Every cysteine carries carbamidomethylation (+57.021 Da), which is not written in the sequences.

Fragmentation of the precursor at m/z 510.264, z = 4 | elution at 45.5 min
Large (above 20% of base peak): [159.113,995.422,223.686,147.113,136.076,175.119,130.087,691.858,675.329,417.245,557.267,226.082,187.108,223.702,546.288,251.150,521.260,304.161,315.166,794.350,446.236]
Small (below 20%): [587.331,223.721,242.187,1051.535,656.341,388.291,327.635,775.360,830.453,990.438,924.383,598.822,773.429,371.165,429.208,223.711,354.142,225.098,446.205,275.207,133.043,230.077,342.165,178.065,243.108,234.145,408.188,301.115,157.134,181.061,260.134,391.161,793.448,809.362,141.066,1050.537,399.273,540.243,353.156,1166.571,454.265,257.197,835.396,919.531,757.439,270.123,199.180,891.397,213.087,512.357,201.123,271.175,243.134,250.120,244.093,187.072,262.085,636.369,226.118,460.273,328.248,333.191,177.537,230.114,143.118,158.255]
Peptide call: SVQNQVADNYYRPDLKK
How sure: confident
Modified residues: none
Explained intensity: 32%
Measured neutral mass: 2037.027 Da
Residues the ladder does not order: S1-V2, A7-D8, N9-Y10, Y11-D14
Assigned peaks:
| m/z | ion |
|---|---|
| 147.113 | y1 |
| 275.207 | y2 |
| 388.291 | y3 |
| 919.531 | y7 |
| 460.273 | y7++ |
| 598.822 | y9++ |
| 691.858 | y11++ |
| 187.108 | b2 |
| 315.166 | b3 |
| 429.208 | b4 |
| 557.267 | b5 |
| 656.341 | b6 |
| 130.087 | y1-NH3 |
| 257.197 | y2-H2O |
| 540.243 | b5-NH3 |
| 159.113 | a2 |
| 301.115 | int. ADN |
| 371.165 | int. QNQ |
| 454.265 | int. PDLK |
| 136.076 | Y immonium |

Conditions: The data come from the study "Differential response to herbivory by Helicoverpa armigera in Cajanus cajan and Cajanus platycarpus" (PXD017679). Sampled organism(s): Cajanus cajan. Sample details: material: leaf. The proteins were cleaved with trypsin. Recorded on Q Exactive HF.